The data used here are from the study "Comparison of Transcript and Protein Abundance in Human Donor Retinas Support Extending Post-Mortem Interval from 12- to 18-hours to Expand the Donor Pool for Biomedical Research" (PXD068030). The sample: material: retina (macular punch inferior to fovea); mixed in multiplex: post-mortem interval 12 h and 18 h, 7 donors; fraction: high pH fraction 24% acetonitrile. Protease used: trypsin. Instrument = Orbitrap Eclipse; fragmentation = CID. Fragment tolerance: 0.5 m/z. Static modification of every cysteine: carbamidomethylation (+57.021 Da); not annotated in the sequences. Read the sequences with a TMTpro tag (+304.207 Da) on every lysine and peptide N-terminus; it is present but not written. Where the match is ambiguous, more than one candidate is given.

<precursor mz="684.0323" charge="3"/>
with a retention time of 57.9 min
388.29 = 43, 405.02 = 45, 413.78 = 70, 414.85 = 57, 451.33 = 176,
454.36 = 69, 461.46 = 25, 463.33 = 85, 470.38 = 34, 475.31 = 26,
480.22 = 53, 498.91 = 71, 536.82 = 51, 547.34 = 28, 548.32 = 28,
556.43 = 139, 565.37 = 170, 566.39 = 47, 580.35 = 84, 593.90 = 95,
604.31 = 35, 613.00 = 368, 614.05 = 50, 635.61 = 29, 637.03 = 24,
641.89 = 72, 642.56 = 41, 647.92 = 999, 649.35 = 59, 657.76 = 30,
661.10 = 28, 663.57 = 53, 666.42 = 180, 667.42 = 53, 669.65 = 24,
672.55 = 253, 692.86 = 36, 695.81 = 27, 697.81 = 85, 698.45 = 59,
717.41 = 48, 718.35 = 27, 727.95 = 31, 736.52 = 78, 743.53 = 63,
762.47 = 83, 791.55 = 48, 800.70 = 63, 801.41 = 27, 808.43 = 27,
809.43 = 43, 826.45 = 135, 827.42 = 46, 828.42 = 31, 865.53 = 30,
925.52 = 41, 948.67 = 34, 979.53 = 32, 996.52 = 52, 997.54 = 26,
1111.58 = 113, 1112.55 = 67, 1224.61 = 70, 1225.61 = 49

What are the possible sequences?
GIEGTYADLCTNK
Posterior probability: 99%

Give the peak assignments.
451.33 [y1]; 565.37 [y2]; 666.42 [y3]; 826.45 [y4]; 475.31 [b2]; 762.47 [b5]; 925.52 [b6]; 463.33 [b6++]; 996.52 [b7]; 1111.58 [b8]; 556.43 [b8++]; 1224.61 [b9]; 613.00 [b9++]; 692.86 [b10++]; 649.35 [y3-NH3]; 808.43 [y4-H2O]; 809.43 [y4-NH3]; 566.39 [y2 13C]; 667.42 [y3 13C]; 827.42 [y4 13C]; 997.54 [b7 13C]; 1112.55 [b8 13C]; 1225.61 [b9 13C]

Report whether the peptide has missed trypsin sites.
Count: 0.

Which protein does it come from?
Long-chain-fatty-acid--CoA ligase 6 (ACSL6, Q9UKU0), residues 616 to 628.

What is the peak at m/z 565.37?
m/z 565.37 = y2; the last 2 residues (NK), charge 1+.

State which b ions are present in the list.
b2, b5, b6, b7, b8, b9 and b10.